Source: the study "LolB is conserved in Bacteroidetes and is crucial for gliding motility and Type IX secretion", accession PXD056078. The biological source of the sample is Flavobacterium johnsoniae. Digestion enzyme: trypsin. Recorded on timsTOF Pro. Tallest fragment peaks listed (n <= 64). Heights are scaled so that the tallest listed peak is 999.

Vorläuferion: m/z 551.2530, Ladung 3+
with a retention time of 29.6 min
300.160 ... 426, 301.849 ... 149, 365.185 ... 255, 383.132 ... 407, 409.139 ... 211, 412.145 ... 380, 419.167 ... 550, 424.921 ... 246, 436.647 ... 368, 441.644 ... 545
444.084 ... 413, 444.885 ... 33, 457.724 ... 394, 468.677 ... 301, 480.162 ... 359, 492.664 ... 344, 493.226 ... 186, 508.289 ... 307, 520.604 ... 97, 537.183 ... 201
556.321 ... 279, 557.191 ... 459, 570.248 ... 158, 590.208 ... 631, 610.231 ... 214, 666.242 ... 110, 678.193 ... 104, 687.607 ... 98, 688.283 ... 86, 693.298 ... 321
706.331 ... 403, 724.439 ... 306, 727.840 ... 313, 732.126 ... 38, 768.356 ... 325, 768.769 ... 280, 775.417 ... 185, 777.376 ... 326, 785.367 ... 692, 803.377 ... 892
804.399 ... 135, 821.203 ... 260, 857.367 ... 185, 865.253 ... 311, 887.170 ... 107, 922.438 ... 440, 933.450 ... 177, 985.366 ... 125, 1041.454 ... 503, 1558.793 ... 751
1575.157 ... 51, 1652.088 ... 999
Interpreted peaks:
  365.185 y3
  590.208 b5-H2O
  706.331 y6
  785.367 y7-H2O
  803.377 y7
Leading candidate: AEYDEIQPGFHMSK - 60% or something unlisted - 40%
Observed mass: 1650.737 Da